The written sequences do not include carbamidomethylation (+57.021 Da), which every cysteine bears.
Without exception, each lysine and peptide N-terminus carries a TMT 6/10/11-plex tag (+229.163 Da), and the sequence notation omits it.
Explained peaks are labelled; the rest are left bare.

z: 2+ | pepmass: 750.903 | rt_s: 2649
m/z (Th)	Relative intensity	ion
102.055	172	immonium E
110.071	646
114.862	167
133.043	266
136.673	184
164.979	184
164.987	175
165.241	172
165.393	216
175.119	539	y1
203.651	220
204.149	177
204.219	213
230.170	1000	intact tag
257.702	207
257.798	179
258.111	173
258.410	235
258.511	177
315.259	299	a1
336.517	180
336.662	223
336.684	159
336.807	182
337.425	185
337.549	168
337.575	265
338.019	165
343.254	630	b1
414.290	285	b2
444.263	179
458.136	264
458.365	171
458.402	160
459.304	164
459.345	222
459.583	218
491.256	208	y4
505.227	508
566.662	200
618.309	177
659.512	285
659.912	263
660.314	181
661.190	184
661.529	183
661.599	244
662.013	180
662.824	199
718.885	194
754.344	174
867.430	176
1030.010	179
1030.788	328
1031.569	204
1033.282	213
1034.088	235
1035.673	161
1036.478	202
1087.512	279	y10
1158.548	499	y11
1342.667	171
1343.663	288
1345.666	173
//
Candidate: LAGPGQQETSQR - 90%
Modifications: only the fixed ones
Matched intensity: 25%
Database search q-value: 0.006
Observed mass: 1499.791 Da

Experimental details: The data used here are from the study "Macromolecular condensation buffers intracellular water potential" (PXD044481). The sample was sourced from Mus musculus. Sample details: material: primary lung fibroblasts; tmt channels: control, hypoosmotic, hyperosmotic, low temperature, high temperature (duplicates) mixed in one run. Protease used: trypsin. Fragmentation: HCD; instrument: Q Exactive.